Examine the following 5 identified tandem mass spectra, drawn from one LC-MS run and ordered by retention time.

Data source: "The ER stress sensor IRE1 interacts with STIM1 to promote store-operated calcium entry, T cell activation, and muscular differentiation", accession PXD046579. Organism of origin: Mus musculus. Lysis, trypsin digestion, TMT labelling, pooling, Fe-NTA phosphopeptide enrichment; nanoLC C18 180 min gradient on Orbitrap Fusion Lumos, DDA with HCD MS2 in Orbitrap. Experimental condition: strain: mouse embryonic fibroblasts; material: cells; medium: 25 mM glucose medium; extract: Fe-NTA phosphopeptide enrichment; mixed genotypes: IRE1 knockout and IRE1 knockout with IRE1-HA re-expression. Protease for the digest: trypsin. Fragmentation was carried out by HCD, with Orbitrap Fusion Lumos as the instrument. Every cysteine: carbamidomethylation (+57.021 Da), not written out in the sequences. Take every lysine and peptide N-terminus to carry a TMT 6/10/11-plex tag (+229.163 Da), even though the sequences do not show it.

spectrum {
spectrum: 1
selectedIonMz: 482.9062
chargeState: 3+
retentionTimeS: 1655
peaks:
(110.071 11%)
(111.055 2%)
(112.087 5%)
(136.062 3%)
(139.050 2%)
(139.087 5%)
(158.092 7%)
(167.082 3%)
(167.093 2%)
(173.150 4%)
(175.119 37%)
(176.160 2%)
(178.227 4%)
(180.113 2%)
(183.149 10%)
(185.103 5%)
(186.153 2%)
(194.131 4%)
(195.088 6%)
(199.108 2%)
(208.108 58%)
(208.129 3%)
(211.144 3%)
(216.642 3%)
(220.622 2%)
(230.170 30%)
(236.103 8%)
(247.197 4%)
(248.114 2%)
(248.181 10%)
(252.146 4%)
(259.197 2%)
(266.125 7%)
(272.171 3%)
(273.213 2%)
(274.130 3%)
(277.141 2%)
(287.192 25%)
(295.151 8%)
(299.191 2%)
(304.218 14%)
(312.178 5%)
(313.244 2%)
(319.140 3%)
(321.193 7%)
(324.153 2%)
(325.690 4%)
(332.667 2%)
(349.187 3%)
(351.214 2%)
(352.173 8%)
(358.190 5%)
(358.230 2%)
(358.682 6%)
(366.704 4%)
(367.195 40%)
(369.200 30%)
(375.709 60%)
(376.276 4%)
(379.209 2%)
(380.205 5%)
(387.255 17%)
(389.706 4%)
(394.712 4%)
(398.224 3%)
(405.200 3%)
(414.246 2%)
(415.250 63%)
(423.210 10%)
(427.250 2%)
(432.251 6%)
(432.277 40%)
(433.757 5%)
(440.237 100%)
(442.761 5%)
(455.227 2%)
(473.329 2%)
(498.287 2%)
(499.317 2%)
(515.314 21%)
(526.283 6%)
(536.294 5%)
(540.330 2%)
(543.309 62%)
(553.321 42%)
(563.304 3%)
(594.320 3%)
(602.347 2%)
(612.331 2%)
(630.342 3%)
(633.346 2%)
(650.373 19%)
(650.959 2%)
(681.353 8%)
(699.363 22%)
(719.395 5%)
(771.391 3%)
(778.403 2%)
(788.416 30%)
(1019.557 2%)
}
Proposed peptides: {"GQQSS[+79.9663]PIAGHR": 0.98}
Source protein: Structure-specific endonuclease subunit SLX4 (Slx4, Q6P1D7)
Matched peaks:
m/z 440.237: y4
m/z 415.250: b2
m/z 543.309: b3
m/z 553.321: y5
m/z 175.119: y1
m/z 369.200: y3
m/z 230.170: whole tag
m/z 287.192: b1
m/z 699.363: b5-H3PO4
m/z 515.314: a3
m/z 650.373: y6
m/z 387.255: a2
m/z 110.071: imm. H
m/z 423.210: y4-NH3
m/z 183.149: internal-PI-CO
m/z 352.173: y3-NH3
m/z 295.151: y2-NH3
m/z 158.092: y1-NH3
m/z 266.125: internal-AGH
m/z 195.088: internal-GH
m/z 526.283: b3-NH3
m/z 112.087: imm. R-NH3
m/z 719.395: y7-H3PO4
m/z 185.103: y3^2
m/z 312.178: y2
m/z 536.294: y5-NH3
m/z 325.690: y6^2
m/z 630.342: b4
m/z 211.144: internal-PI
m/z 398.224: b2-NH3
m/z 612.331: b4-H2O
m/z 259.197: a1
m/z 633.346: y6-NH3
m/z 602.347: a4
m/z 167.093: internal-GH-CO
m/z 379.209: internal-IAGH
m/z 220.622: y4^2

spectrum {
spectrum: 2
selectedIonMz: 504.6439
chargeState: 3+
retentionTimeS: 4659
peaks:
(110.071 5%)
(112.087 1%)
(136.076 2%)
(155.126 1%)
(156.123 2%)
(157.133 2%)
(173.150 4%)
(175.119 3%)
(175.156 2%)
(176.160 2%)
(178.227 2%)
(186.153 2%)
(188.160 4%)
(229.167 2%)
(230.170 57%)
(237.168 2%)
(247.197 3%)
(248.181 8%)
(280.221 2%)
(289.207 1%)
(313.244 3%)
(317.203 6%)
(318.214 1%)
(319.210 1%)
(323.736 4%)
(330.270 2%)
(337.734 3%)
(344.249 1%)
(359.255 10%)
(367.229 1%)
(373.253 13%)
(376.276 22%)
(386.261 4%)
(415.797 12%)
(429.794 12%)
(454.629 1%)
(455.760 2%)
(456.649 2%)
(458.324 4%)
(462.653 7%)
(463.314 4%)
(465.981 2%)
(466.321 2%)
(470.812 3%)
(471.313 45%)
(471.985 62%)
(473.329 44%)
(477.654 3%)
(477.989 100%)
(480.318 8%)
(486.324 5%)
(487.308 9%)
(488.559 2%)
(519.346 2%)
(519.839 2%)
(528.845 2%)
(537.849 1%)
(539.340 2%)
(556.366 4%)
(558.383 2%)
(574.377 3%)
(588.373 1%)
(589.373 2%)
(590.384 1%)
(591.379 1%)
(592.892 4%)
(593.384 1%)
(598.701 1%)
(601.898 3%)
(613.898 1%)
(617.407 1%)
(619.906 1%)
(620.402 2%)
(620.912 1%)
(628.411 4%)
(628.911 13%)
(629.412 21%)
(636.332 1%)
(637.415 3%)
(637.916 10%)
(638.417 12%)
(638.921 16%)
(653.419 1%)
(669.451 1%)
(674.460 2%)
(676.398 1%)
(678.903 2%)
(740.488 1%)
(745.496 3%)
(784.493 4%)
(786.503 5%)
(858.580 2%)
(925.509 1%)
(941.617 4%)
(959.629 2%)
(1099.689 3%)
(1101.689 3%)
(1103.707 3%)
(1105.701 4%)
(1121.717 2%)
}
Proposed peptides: {"SKAIT[+79.9663]PK": 0.99}
Source protein: Anillin (Anln, Q8K298)
Matched peaks:
m/z 471.985: precursor-H3PO4^3
m/z 230.170: whole tag
m/z 471.313: b5-H3PO4^2
m/z 473.329: y2
m/z 376.276: y1
m/z 373.253: b3^2
m/z 429.794: b4^2
m/z 317.203: b1
m/z 556.366: y3-H3PO4
m/z 941.617: b5-H3PO4
m/z 337.734: b2^2
m/z 745.496: b3
m/z 674.460: b2
m/z 519.839: b6-H3PO4^2
m/z 858.580: b4
m/z 237.168: y2^2
m/z 740.488: y5-H3PO4
m/z 289.207: a1
m/z 636.332: y3-H2O
m/z 669.451: y4-H3PO4

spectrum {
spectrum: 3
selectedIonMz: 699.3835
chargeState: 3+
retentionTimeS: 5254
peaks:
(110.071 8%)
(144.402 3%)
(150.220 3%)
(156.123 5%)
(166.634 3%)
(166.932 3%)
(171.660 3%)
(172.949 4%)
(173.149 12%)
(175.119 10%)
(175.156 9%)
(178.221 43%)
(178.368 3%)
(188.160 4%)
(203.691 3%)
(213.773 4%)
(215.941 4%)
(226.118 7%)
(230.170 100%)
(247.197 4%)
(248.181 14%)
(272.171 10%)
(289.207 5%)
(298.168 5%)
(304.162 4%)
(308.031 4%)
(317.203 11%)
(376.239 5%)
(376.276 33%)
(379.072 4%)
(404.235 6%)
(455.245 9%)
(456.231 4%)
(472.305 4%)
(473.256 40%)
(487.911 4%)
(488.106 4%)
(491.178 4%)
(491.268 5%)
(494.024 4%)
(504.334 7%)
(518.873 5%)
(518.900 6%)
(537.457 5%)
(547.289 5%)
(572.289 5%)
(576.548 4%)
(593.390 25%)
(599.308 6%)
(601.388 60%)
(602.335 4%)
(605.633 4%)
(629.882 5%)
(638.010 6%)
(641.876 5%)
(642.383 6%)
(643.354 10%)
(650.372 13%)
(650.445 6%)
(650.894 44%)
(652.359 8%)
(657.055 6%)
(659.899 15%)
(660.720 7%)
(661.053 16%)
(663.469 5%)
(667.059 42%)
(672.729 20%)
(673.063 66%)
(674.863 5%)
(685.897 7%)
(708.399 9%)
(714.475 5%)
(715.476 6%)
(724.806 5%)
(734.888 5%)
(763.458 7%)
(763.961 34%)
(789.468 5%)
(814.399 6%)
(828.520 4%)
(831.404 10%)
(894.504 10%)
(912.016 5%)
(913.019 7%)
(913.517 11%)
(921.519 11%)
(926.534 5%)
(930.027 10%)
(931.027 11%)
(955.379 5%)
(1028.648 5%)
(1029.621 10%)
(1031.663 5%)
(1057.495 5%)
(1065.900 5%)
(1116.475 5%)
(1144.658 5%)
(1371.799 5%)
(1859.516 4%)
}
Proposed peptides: {"SSS[+79.9663]PQDKNLPQK": 0.98}
Source protein: E3 ubiquitin-protein ligase MYCBP2 (Mycbp2, Q7TPH6)
Matched peaks:
m/z 230.170: whole tag
m/z 601.388: y3
m/z 473.256: b3-H3PO4
m/z 376.276: y1
m/z 593.390: y6^2
m/z 317.203: b1
m/z 504.334: y2
m/z 763.458: y9^2
m/z 404.235: b2
m/z 289.207: a1
m/z 714.475: y4
m/z 376.239: a2
m/z 828.520: y5

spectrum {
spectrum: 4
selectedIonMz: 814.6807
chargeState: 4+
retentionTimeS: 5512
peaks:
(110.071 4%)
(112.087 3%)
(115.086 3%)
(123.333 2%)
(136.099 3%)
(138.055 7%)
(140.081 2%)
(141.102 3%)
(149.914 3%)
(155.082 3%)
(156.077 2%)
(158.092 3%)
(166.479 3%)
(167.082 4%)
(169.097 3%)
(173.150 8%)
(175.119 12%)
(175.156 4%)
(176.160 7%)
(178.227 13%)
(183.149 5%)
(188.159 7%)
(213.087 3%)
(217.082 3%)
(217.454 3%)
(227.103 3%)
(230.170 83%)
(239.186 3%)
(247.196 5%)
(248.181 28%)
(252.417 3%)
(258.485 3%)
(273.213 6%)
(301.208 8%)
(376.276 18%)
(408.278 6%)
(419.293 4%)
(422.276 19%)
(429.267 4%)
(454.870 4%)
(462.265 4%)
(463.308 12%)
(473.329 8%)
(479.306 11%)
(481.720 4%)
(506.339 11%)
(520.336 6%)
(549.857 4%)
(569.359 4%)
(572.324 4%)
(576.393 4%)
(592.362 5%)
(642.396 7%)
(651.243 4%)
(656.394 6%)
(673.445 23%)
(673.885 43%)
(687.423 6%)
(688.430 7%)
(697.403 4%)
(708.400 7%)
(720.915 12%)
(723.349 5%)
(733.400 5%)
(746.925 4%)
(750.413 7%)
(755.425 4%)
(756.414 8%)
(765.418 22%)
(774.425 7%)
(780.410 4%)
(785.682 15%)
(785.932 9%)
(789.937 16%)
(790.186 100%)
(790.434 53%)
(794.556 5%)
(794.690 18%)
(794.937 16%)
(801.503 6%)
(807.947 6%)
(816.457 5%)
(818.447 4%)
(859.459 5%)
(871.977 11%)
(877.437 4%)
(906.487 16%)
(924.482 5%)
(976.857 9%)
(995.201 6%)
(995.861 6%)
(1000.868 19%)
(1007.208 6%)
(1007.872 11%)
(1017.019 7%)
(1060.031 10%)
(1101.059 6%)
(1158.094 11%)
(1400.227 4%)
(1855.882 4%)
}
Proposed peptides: {"AQGKPVSGQESSQS[+79.9663]PYERQPLSK": 0.98}
Source protein: Protein transport protein Sec31A (Sec31a, Q3UPL0)
Matched peaks:
m/z 790.186: precursor-H3PO4^4
m/z 230.170: whole tag
m/z 790.434: precursor-H3PO4^4 M+1
m/z 673.885: y9^2
m/z 673.445: y4
m/z 422.276: b4^2
m/z 376.276: y1
m/z 906.487: b14-H3PO4^2
m/z 463.308: y2
m/z 720.915: b10^2
m/z 479.306: y6^2
m/z 1158.094: y19-H3PO4^2
m/z 871.977: b13^2
m/z 1060.031: y17-H3PO4^2
m/z 301.208: b1
m/z 708.400: y10-H3PO4^2
m/z 807.947: b12^2
m/z 656.394: b9^2
m/z 273.213: a1
m/z 1101.059: b17-H3PO4^2
m/z 520.336: b6^2
m/z 801.503: y5
m/z 859.459: y13-H3PO4^2
m/z 592.362: b8^2
m/z 429.267: b2
m/z 755.425: b11-H2O^2
m/z 576.393: y3
m/z 112.087: imm. R-NH3

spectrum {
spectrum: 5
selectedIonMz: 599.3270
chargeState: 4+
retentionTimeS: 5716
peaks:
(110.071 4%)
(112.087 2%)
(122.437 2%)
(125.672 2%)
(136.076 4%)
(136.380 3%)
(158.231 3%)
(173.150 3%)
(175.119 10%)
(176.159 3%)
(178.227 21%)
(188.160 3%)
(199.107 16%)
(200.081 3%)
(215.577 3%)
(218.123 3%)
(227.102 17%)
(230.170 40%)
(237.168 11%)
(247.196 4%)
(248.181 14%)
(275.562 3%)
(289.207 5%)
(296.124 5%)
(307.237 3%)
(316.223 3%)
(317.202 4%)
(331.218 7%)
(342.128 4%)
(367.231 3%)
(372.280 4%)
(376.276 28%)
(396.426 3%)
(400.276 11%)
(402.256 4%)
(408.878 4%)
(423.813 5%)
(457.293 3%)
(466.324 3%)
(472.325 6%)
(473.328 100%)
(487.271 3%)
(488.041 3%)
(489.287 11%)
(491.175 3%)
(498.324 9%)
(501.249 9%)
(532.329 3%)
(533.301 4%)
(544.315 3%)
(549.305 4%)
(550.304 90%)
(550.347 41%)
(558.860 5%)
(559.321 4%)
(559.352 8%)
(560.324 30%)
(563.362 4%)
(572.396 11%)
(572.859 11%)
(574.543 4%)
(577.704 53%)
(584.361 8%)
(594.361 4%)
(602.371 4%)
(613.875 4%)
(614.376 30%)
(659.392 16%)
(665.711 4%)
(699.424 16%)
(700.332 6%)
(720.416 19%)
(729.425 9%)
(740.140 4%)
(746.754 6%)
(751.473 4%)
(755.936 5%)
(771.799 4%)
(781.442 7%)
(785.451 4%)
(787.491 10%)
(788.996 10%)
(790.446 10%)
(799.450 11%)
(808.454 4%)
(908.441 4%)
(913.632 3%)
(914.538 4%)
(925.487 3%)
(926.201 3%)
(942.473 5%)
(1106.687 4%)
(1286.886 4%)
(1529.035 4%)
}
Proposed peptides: {"TASAVAGKT[+79.9663]PDASPEPK": 0.98}
Source protein: 26S proteasome non-ATPase regulatory subunit 1 (Psmd1, Q3TXS7)
Matched peaks:
m/z 473.328: y2
m/z 230.170: whole tag
m/z 560.324: b4
m/z 614.376: b9-H3PO4^2
m/z 376.276: y1
m/z 720.416: b11-H3PO4^2
m/z 659.392: b5
m/z 699.424: y4
m/z 489.287: b3
m/z 237.168: y2^2
m/z 572.859: b8^2
m/z 799.450: b13-H3PO4^2
m/z 584.361: y3-H2O
m/z 331.218: b1
m/z 755.936: b12-H3PO4^2
m/z 602.371: y3
m/z 402.256: b2
m/z 532.329: a4